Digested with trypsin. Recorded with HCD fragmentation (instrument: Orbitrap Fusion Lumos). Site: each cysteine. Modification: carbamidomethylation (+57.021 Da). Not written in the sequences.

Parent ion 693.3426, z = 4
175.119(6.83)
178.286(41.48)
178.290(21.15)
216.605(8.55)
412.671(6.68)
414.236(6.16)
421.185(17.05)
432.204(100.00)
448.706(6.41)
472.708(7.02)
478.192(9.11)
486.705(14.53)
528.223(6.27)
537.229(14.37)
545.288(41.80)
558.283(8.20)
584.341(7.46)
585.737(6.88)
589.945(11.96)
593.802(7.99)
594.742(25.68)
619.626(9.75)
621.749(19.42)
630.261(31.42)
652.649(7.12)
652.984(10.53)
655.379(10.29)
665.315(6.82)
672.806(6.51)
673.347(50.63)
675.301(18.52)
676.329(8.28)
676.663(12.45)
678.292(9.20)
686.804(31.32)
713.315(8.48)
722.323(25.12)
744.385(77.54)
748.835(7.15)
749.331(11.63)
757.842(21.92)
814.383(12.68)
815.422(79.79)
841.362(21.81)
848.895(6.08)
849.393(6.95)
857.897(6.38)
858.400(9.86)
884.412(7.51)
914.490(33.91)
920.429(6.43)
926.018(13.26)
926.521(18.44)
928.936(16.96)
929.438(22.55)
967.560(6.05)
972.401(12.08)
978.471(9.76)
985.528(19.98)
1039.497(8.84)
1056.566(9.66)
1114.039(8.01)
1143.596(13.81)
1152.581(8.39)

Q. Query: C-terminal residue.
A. Arginine, i.e. R.

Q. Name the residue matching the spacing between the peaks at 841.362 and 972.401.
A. Peak-to-peak difference 131.039; matches methionine (M), residue mass 131.040.

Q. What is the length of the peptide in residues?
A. It contains 26 residues.

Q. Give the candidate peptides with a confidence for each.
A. QFHEANNMTDALAALSAAVAAQLPCR
Assignment confidence: 99%

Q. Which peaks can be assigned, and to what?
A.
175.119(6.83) y1
178.286(41.48) n/a
178.290(21.15) n/a
216.605(8.55) y3++
412.671(6.68) b7-NH3++
414.236(6.16) n/a
421.185(17.05) b7++
432.204(100.00) y3
448.706(6.41) n/a
472.708(7.02) n/a
478.192(9.11) b8-NH3++
486.705(14.53) b8++
528.223(6.27) b9-H2O++
537.229(14.37) b9++
545.288(41.80) y4
558.283(8.20) n/a
584.341(7.46) n/a
585.737(6.88) b10-H2O++
589.945(11.96) n/a
593.802(7.99) n/a
594.742(25.68) b10++
619.626(9.75) n/a
621.749(19.42) b11-NH3++
630.261(31.42) b11++
652.649(7.12) n/a
652.984(10.53) n/a
655.379(10.29) n/a
665.315(6.82) n/a
672.806(6.51) n/a
673.347(50.63) y5
675.301(18.52) n/a
676.329(8.28) n/a
676.663(12.45) n/a
678.292(9.20) b12-NH3++
686.804(31.32) b12++
713.315(8.48) b13-H2O++
722.323(25.12) b13++
744.385(77.54) y6
748.835(7.15) b14-H2O++
749.331(11.63) b14-NH3++
757.842(21.92) b14++
814.383(12.68) b15++
815.422(79.79) y7
841.362(21.81) b7
848.895(6.08) b16-H2O++
849.393(6.95) b16-NH3++
857.897(6.38) b16++
858.400(9.86) b16++ M+1
884.412(7.51) b17-H2O++
914.490(33.91) y8
920.429(6.43) b18-NH3++
926.018(13.26) n/a
926.521(18.44) n/a
928.936(16.96) b18++
929.438(22.55) b18++ M+1
967.560(6.05) n/a
972.401(12.08) b8
978.471(9.76) b19++
985.528(19.98) y9
1039.497(8.84) n/a
1056.566(9.66) y10
1114.039(8.01) n/a
1143.596(13.81) y11
1152.581(8.39) n/a